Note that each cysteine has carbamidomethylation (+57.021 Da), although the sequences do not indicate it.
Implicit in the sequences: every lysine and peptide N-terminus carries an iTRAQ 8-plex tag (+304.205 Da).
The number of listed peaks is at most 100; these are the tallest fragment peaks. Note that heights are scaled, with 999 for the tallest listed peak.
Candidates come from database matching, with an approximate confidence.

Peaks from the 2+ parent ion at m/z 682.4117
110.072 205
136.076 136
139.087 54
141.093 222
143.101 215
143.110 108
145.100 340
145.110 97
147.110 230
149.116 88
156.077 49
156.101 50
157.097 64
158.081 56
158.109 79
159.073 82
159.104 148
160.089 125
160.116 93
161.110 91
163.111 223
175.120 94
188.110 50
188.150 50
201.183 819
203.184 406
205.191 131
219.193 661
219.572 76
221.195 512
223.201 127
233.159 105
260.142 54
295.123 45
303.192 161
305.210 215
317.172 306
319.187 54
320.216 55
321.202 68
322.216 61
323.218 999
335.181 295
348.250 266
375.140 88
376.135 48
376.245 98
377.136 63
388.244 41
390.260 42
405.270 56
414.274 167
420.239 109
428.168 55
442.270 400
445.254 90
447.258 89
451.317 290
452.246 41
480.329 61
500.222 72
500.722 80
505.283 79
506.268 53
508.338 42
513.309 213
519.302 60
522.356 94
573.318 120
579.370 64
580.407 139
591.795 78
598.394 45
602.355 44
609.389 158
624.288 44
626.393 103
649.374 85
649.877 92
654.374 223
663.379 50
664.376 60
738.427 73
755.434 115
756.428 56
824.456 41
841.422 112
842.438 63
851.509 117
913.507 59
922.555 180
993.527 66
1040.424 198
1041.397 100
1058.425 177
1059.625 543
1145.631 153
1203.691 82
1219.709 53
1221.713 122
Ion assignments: {"451.32": "y(1)", "522.36": "y(2)", "609.39": "y(3)", "738.43": "y(4)", "851.51": "y(5)", "922.56": "y(6)", "442.27": "b(1)", "513.31": "b(2)", "626.39": "b(3)", "755.43": "b(4)", "913.51": "b(6)", "824.46": "b(5)-H2O", "414.27": "a(1)", "598.39": "a(3)", "110.07": "imm H", "305.21": "tag ion"}
Top candidate: HALESAK - 99%
Modifications: only the fixed ones
Theoretical neutral mass: 1362.8081 Da
Precursor mass error: +0.6 ppm
Matched intensity: 17%
Backbone bonds with an ion: 6 of 6
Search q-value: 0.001
Measured neutral mass: 1362.809 Da
Order not fixed by the main ion series: none

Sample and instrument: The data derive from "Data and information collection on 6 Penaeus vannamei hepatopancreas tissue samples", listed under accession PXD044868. The sample is from Penaeus vannamei. Proteins were subjected to digestion with trypsin. The data come from Q Exactive HF.